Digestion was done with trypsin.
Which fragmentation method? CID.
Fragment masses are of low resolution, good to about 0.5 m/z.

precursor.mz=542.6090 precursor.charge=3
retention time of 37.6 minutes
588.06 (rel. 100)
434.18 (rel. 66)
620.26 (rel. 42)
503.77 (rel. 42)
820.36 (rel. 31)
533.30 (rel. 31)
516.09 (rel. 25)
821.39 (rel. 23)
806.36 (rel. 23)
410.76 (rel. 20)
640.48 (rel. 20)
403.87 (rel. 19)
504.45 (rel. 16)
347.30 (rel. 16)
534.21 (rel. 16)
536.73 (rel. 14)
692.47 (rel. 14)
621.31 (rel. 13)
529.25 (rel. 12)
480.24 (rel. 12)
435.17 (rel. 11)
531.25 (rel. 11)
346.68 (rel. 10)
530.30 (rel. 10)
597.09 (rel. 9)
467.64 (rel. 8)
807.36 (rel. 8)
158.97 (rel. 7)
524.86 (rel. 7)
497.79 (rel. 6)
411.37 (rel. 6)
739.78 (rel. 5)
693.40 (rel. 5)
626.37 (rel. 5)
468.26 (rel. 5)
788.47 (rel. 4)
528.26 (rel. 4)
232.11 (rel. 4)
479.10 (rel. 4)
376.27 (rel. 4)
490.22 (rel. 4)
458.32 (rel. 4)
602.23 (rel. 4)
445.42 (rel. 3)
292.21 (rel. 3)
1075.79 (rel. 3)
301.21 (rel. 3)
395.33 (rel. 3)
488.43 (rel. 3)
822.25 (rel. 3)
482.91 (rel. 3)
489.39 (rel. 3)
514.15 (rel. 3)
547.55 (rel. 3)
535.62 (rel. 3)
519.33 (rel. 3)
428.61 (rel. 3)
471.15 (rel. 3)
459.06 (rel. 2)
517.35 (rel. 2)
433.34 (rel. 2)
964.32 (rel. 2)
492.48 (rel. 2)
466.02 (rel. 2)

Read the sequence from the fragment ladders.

Given a precursor m/z of 542.6090 and a charge of 3+, the neutral mass equals 1624.805 Da.

y ladder (C-terminus first), start = water + proton (19.018):
y2 232.11: +213.09 = a gap (could be G + R, or N + V, in either order)
y3 347.30: +115.19 = D
y4 434.18: +86.88 = S
y5 533.30: +99.12 = V
y6 620.26: +86.96 = S
y7 806.36: +186.10 = W
Last y ion to MH+: 819.45 = a stretch of undetermined residues

The b series is read from the N-terminus and starts from a proton (1.007):
b2 458.32: +457.31 = a gap (could be D + L/I, or E + V, or M + P, or N + N, after taking off the terminal +229.16, in either order)
b3 529.25: +70.93 = A
b4 692.47: +163.22 = Y
b5 820.36: +127.89 = Q

Sequence with mass gaps: [gap 457.31]AYQWSVSD[gap 213.09].

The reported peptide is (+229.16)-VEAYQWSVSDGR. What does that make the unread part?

457.31 = (+229.16)-VE (calculated 457.274)
213.09 = GR (calculated 213.123)
Calculated mass 1624.805 Da; observed 1624.805 Da.

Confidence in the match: very high, 99%
Annotated peaks: 588.06 (b8-H2O²⁺), 434.18 (y4), 620.26 (y6), 503.77 (b6²⁺), 820.36 (b5), 533.30 (y5), 516.09 (y5-NH3), 806.36 (y7), 410.76 (b5²⁺), 640.48 (b9²⁺ or y11-H2O²⁺), 403.87 (y7²⁺), 347.30 (y3), 536.73 (precursor-H2O³⁺), 692.47 (b4), 621.31 (y6 M+1), 529.25 (b3), 435.17 (y4 M+1), 346.68 (b4²⁺), 597.09 (b8²⁺), 467.64 (y8²⁺), 807.36 (y7 M+1), 158.97 (W immonium), 693.40 (b4 M+1), 232.11 (y2), 458.32 (b2), 301.21 (a1)